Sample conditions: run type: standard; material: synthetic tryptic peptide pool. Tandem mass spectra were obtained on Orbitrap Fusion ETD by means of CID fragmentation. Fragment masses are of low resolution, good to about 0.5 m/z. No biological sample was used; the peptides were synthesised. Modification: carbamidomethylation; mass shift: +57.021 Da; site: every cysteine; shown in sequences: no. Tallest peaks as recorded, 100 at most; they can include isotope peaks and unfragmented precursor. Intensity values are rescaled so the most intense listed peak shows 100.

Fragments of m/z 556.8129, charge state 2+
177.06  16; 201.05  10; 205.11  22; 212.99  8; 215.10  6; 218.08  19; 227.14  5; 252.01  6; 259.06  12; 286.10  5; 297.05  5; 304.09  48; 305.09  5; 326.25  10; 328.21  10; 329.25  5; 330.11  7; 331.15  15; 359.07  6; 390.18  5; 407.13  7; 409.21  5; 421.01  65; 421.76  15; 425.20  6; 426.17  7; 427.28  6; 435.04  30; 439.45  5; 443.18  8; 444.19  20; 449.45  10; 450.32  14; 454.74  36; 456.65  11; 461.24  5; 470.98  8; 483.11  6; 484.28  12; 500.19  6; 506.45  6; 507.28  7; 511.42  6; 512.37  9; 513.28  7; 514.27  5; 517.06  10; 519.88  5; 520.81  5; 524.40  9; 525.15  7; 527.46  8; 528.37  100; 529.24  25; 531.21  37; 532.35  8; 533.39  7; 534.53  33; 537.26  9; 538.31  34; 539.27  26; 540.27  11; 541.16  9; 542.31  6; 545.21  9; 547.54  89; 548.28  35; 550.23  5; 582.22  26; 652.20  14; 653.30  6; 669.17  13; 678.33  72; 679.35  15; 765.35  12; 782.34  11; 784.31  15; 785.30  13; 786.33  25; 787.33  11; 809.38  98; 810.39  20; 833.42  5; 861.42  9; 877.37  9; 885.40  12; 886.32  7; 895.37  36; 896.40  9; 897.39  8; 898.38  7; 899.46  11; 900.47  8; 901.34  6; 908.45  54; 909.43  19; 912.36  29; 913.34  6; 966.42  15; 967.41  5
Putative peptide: GFVMFSILAK (prob. 99%)
PTMs: none
Monoisotopic mass: 1111.6100 Da
Intensity explained: 53%
Backbone bonds with an ion: 9 of 9
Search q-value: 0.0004
Residues the ladder does not order: none
Peak identities: 177.06 (a2), 201.05 (y2-NH3), 205.11 (b2), 218.08 (y2), 286.10 (b3-H2O), 304.09 (b3), 331.15 (y3), 407.13 (a4), 435.04 (b4), 444.19 (y4), 454.74 (y8^2), 528.37 (y9^2), 531.21 (y5), 532.35 (y5 isotope), 547.54 (precursor-H2O^2), 582.22 (b5), 669.17 (b6), 678.33 (y6), 679.35 (y6 isotope), 782.34 (b7), 809.38 (y7), 810.39 (y7 isotope), 877.37 (b8-H2O), 895.37 (b8), 896.40 (b8 isotope), 908.45 (y8), 909.43 (y8 isotope), 966.42 (b9), 967.41 (b9 isotope)